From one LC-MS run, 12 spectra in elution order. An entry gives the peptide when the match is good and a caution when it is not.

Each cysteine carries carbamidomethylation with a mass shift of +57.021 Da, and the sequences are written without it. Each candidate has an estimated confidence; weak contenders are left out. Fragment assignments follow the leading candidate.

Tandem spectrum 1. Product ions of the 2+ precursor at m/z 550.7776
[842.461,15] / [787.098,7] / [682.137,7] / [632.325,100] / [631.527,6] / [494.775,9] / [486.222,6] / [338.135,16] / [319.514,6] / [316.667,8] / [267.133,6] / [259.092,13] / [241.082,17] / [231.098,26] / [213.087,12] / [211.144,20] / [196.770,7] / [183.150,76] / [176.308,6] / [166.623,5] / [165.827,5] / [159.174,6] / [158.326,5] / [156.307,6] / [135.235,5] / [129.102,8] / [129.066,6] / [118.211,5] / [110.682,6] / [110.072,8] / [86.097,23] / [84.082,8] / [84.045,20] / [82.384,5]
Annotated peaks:
84.045  imm. E-H2O
84.082  imm. K-NH3
86.097  imm. L/I
129.102  y1-H2O
183.150  PI-CO internal
211.144  PI internal
231.098  a2
241.082  b2-H2O
259.092  b2
316.667  y6^2
338.135  b3-H2O
486.222  PSSVD internal
632.325  y6
842.461  y8
Ranked matches:
1. EEPIPSSVDK (confidence 60%)
2. other (confidence 40%)

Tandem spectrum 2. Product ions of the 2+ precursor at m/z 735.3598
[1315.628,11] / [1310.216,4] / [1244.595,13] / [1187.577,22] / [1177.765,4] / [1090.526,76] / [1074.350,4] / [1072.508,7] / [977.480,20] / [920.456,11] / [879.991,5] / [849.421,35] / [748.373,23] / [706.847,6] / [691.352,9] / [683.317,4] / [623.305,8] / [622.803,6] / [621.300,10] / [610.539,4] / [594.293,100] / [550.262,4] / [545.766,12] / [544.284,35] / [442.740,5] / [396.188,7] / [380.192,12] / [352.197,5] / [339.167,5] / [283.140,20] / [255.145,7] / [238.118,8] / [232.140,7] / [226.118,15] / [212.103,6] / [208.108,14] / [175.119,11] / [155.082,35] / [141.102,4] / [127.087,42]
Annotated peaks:
127.087  a2
155.082  b2
352.197  a4
380.192  b4
545.766  y9^2
706.847  y12^2
1072.508  y9-H2O
1090.526  y9
1315.628  y11
Ranked matches:
1. GPPQKTEEEPTEK (confidence 65%)
2. GPQPKTEEEPTEK (confidence 20%)

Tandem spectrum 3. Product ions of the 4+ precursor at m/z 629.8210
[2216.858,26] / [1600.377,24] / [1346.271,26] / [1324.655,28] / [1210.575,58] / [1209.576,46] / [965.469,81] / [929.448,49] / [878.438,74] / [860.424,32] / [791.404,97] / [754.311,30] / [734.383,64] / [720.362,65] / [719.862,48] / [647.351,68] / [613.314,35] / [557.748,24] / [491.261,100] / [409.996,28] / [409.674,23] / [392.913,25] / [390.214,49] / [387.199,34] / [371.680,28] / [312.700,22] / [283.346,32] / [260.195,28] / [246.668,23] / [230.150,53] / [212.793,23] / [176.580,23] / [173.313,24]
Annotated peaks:
230.150  b2
387.199  y8-H2O^2
390.214  y3
491.261  y4
647.351  y6
719.862  b13^2
720.362  b13^2 13C
734.383  y7
791.404  y8
860.424  y9-H2O
878.438  y9
965.469  y10
Ranked matches:
1. KTPVKEPNSENVDISSGSGVTGWK (confidence 90%)

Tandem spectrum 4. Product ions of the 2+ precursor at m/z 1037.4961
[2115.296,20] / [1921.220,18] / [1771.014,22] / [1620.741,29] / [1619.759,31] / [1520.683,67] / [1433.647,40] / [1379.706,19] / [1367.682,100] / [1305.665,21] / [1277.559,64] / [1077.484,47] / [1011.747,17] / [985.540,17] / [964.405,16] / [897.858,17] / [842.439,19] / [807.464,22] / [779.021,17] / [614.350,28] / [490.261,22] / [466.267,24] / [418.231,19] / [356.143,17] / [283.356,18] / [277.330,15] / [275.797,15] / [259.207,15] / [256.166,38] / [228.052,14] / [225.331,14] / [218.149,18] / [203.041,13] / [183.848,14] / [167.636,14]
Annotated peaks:
218.149  y2
418.231  y4
614.350  y6
842.439  y8
1367.682  y13
Ranked matches:
1. VDSGGYQPEGLENNPVAEAK (confidence 90%)
Probably mixed in: AAIAQVSGVAEGNVSDDDVTR (2+, m/z 1037.51): b3 256.166, y4 490.261, y10 1077.484, y12 1277.559, y14 1433.647, y15 1520.683, y16 1619.759

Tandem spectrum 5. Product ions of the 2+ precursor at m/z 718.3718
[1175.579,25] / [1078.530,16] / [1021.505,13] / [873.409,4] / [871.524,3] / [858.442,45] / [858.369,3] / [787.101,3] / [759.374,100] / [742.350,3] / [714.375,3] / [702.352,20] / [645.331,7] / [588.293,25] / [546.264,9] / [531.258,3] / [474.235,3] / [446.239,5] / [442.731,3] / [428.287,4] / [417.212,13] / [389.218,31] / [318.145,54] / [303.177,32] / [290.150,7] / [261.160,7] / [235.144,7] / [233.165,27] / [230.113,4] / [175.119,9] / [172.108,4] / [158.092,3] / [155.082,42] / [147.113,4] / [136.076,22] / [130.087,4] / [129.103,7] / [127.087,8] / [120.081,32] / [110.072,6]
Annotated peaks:
120.081  imm. F
127.087  PG-CO internal
136.076  imm. Y
155.082  PG internal
158.092  y1-NH3
175.119  y1
233.165  a2
261.160  b2
303.177  y3
318.145  PGY internal
417.212  PGYV internal
474.235  PGYVG internal
531.258  y11-NH3^2
546.264  y5
588.293  y12^2
645.331  y6
702.352  y7
742.350  y8-NH3
759.374  y8
858.442  y9
1021.505  y10
1078.530  y11
1175.579  y12
Ranked matches:
1. FLPGYVGGVQDGAR (confidence 99%)

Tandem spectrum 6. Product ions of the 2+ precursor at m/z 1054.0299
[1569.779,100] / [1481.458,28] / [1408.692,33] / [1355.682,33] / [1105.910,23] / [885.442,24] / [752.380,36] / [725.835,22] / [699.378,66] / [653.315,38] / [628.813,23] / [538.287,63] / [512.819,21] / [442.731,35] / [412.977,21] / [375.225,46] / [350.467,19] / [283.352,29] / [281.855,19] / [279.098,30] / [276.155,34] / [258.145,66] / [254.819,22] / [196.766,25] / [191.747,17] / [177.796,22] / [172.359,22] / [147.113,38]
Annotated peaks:
147.113  y1
258.145  y2-H2O
276.155  y2
279.098  DY internal
375.225  y3
538.287  y4
628.813  b11^2
653.315  y5
699.378  b6
752.380  y6
885.442  b8
1355.682  b12
1408.692  y12
1569.779  b14
Ranked matches:
1. KLRGEDGEEELVVDYVEK (confidence 99%)

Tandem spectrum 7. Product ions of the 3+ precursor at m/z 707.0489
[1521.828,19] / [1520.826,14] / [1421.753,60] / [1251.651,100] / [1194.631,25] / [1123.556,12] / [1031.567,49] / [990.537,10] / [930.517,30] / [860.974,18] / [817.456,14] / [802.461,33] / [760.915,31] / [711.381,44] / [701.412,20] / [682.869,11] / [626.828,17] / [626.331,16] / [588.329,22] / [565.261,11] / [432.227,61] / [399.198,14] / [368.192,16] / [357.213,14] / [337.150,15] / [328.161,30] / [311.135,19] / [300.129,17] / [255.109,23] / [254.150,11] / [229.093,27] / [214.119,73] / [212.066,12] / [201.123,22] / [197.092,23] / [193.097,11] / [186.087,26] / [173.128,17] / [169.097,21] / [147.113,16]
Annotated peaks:
147.113  y1
173.128  SL-CO internal
186.087  NA internal
197.092  b2-NH3
201.123  SL internal
214.119  b2
229.093  NN internal
300.129  NNA internal
311.135  b3-NH3
328.161  b3
357.213  SLVG internal
399.198  b4
432.227  y4
588.329  y5
626.331  y11^2
626.828  y11^2 13C
682.869  y12^2
701.412  y6
711.381  y13^2
760.915  y14^2
802.461  y7
817.456  y15^2
860.974  y16^2
930.517  y8
1031.567  y9
1194.631  y10
1251.651  y11
1421.753  y13
1520.826  y14
1521.828  y14 13C
Ranked matches:
1. VNNASLVGIGYTQTLRPGMK (confidence 99%)

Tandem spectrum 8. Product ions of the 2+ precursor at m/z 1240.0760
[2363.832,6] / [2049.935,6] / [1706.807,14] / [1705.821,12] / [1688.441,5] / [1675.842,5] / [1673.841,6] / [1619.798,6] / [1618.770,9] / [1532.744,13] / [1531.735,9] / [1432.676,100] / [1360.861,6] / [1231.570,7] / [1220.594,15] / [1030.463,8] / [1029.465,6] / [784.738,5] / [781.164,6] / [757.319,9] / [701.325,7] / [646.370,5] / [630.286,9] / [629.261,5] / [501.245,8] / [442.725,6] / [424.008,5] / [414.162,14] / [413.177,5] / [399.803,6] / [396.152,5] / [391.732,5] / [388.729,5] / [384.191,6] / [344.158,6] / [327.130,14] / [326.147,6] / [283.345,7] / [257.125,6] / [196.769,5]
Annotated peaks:
257.125  QQ internal
326.147  b3-H2O
327.130  b3-NH3
344.158  b3
413.177  b4-H2O
414.162  b4-NH3
501.245  y3
629.261  b6-NH3
630.286  y4
701.325  y5
757.319  b7-NH3
1029.465  b10-H2O
1220.594  y10
1231.570  p-NH3^2
1432.676  y12
1531.735  y13
1532.744  y13 13C
1618.770  y14
1705.821  y15
Ranked matches:
1. QSQSSQQSSVPDYTAALAEYYR (confidence 90%)

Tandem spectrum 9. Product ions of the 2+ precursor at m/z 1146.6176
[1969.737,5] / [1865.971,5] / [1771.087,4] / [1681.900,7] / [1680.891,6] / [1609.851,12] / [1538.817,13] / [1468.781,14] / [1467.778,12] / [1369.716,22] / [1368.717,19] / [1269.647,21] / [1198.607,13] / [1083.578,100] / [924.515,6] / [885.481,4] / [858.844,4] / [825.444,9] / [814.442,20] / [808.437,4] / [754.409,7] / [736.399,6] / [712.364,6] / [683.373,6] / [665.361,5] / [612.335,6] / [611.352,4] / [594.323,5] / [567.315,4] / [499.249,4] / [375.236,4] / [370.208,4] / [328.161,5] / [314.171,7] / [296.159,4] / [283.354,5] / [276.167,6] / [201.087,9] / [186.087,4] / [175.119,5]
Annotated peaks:
175.119  y1
186.087  GGA internal
201.087  b2
276.167  y2
296.159  b3-H2O
314.171  b3
375.236  y3
594.323  b7-H2O
612.335  b7
665.361  b8-H2O
683.373  b8
736.399  b9-H2O
754.409  b9
814.442  y7
825.444  b10
885.481  y8
924.515  b11
1083.578  y10
1198.607  y11
1269.647  y12
1368.717  y13
1369.716  y13 13C
1467.778  y14
1468.781  y14 13C
1538.817  y15
1609.851  y16
1680.891  y17
1681.900  y17 13C
1865.971  y20
Ranked matches:
1. EALLGGAAAAVVADPTAPNVEVTR (confidence 99%)

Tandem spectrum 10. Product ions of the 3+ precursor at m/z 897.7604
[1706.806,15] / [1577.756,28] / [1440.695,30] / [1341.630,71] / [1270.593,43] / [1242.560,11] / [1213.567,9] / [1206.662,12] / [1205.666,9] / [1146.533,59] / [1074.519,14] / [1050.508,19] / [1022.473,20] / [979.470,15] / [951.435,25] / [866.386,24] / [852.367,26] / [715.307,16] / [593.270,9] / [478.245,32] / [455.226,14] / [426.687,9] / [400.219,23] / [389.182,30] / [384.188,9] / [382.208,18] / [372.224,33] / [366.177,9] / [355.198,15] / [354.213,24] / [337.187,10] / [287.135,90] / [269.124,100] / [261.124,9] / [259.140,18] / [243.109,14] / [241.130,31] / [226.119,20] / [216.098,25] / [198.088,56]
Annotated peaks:
198.088  b3-H2O
216.098  b3
226.119  PQ internal
259.140  a4
269.124  b4-H2O
287.135  b4
366.177  EHV internal
372.224  a5
382.208  b5-H2O
384.188  PQSA internal
400.219  b5
455.226  PQSAA internal
478.245  y4
593.270  y5
866.386  y7
979.470  y8
1050.508  y9
1146.533  y21^2
1213.567  y10
1270.593  y11
1341.630  y12
1440.695  y13
1577.756  y14
1706.806  y15
Ranked matches:
1. GGTAIPQSAAMEHVAGYALCLDMTAR (confidence 99%)

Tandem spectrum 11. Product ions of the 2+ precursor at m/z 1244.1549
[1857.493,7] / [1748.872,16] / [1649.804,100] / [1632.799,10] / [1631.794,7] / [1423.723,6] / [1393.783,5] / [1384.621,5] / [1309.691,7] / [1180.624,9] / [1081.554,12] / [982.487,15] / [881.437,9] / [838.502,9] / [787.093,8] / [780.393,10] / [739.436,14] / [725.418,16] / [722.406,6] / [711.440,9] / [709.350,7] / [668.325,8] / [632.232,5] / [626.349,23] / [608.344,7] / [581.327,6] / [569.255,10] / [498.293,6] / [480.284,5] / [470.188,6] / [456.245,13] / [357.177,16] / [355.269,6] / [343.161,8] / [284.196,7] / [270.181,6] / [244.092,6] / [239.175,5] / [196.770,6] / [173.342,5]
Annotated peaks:
244.092  DQ internal
270.181  GLV internal
284.196  b3
343.161  VDQ internal
357.177  DQL internal
456.245  LVDQ internal
470.188  PEDQ internal
480.284  b5-H2O
498.293  b5
569.255  PEDQV internal
608.344  b6-H2O
626.349  b6
668.325  PEDQVV internal
709.350  y6
711.440  a7
722.406  b7-NH3
739.436  b7
780.393  y7
838.502  b8
881.437  y8
982.487  y9
1081.554  y10
1180.624  y11
1423.723  y13
1631.794  y15-H2O
1632.799  y15-H2O 13C
1649.804  y15
1748.872  y16
Ranked matches:
1. IGLVDQLVPEDQVVTTATQTMTK (confidence 99%)

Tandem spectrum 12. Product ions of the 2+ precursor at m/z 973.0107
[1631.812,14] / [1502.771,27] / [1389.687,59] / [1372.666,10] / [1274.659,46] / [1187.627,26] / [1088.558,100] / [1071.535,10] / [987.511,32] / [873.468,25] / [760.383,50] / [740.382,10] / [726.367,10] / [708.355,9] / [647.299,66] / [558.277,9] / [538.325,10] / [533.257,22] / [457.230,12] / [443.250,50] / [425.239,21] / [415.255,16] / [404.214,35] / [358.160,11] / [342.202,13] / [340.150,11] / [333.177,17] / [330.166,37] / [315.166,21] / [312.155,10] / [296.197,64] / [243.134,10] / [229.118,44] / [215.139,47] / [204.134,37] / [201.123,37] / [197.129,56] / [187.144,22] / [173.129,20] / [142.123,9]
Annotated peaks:
173.129  TV-CO internal
187.144  a2
197.129  b2-H2O
201.123  TV internal
204.134  y2
215.139  b2
229.118  VE internal
243.134  EL internal
296.197  b3-H2O
312.155  TVE-H2O internal
315.166  y3-H2O
330.166  TVE internal
333.177  y3
340.150  ELD-H2O internal
342.202  VEL internal
358.160  ELD internal
404.214  y4
415.255  a4
425.239  b4-H2O
443.250  b4
457.230  VELD internal
533.257  y5
538.325  b5-H2O
647.299  y6
740.382  b7-H2O
760.383  y7
873.468  y8
987.511  y9
1071.535  y10-NH3
1088.558  y10
1187.627  y11
1274.659  y12
1372.666  y13-NH3
1389.687  y13
1502.771  y14
1631.812  y15
Ranked matches:
1. ITVELDSVTNLLNEAEGK (confidence 99%)

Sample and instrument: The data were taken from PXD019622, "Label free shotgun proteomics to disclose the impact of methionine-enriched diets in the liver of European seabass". Biological source: Dicentrarchus labrax. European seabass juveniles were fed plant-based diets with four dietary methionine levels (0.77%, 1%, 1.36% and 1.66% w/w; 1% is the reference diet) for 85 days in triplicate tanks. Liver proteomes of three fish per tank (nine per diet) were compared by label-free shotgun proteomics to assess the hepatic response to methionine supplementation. Sample details: material: liver; time: 85 days of feeding. Proteins were cut into peptides with trypsin. These spectra were measured on Q Exactive.